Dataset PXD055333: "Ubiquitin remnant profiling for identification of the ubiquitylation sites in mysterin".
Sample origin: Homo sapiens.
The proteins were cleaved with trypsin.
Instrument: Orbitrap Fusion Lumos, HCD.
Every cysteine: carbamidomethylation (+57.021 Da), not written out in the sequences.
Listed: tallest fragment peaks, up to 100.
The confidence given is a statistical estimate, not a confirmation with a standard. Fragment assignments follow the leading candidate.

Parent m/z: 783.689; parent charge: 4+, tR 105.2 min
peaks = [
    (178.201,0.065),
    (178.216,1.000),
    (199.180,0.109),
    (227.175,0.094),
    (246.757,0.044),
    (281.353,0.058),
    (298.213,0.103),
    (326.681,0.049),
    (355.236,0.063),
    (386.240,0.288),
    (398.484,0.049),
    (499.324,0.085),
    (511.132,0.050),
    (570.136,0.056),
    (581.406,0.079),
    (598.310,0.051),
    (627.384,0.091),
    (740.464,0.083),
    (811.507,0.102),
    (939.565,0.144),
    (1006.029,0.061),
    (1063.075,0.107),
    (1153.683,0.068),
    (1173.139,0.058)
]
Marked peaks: {"y4": 386.240, "y5 +I": 499.324, "y6 +Q": 627.384, "y7 +L": 740.464, "y8 +A": 811.507, "y9 +Q": 939.565, "y11 +TL": 1153.683, "y18^2+": 1006.029, "b2 +IL": 227.175, "b3 +A": 298.213, "b6 +IGL": 581.406, "a2": 199.180, "int. LQI": 355.236}
Top hit: ILAIGLINEALDEGDAQK[GG]TLQALQIPAAK
Reliability: strong, 90%
Chemical formula: C138H235N37O45 | Share of listed intensity explained: 46% | Backbone bonds with an ion: 11 of 28 | Organism: Homo sapiens | Precursor neutral mass: 3130.727 Da | Stretches of unproven order: I4-L6, I7-L11, D12-K18, T19-L20, P26-K29